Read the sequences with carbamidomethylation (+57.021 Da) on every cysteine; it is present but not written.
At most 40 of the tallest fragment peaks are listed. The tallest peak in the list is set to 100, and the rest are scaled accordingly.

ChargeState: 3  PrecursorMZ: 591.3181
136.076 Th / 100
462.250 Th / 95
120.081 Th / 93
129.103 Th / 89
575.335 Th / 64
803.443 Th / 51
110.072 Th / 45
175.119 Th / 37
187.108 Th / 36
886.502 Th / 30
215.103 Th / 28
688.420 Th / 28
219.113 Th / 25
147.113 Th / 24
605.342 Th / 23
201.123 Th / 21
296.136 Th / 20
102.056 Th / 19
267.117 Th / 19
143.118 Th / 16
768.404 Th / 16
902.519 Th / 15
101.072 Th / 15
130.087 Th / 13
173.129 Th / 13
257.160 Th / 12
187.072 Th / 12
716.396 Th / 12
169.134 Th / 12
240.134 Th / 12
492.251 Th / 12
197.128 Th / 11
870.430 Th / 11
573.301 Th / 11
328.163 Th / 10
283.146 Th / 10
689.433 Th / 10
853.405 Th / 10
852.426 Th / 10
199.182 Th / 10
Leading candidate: QKGQIEGEVDLIGMVR, probability 0.90
Mods: none
Elemental formula: C75H130N22O25S
Cleavages seen: 7 of 15
Organism: Homo sapiens
Neutral mass: 1770.932 Da
Order not shown by the fragments: Q1-K2, G3-E8, G13-V15
Ion assignments: 462.250 [y4], 575.335 [y5], 803.443 [y7], 175.119 [y1], 688.420 [y6], 102.056 [immonium E], 902.519 [y8], 101.072 [a1], 257.160 [b2], 240.134 [b2-NH3], 870.430 [b8], 853.405 [b8-NH3], 852.426 [b8-H2O]

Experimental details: Taxonomy: Homo sapiens. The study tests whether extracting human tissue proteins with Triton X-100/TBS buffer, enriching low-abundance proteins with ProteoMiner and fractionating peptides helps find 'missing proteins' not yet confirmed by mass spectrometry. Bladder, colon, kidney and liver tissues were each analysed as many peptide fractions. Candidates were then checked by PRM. The sample: material: liver tissue; method: LC-MS/MS, Q Exactive HF. The proteins had been digested by trypsin. Peptide fragmentation: HCD.